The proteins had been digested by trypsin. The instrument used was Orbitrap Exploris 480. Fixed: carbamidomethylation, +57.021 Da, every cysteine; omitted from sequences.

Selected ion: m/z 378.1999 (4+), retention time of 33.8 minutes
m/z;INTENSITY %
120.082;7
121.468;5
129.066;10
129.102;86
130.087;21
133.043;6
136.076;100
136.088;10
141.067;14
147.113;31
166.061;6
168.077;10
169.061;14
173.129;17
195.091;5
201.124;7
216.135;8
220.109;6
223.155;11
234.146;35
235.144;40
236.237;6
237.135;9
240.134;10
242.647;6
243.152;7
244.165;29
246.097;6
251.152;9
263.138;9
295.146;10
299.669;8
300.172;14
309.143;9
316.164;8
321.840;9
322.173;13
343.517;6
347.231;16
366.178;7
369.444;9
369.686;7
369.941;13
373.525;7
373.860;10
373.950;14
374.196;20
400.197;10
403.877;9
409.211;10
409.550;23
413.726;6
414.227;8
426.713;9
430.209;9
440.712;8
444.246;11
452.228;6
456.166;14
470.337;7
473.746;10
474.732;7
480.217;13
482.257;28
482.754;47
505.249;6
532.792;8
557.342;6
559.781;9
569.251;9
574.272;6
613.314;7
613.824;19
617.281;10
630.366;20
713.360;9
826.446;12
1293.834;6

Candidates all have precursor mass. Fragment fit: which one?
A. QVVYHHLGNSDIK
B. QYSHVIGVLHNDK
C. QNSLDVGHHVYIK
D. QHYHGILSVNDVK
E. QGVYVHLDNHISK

(E)

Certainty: 0.99
Fragment annotation: 147.113 [y1], 234.146 [y2], 347.231 [y3], 242.647 [y4 2+], 299.669 [y5 2+], 713.360 [y6], 826.446 [y7], 413.726 [y7 2+], 482.257 [y8 2+], 321.840 [y8 3+], 613.314 [y10 2+], 409.211 [y10 3+], 129.102 [y1-H2O], 130.087 [y1-NH3], 216.135 [y2-H2O], 473.746 [y8-NH3 2+], 168.077 [b2-H2O], 169.061 [b2-NH3], 430.209 [b4-H2O], 505.249 [b9-NH3 2+], 373.950 [parent-NH3 4+], 366.178 [int HLD], 400.197 [int YVH], 452.228 [int NHIS], 136.076 [Imm-Y]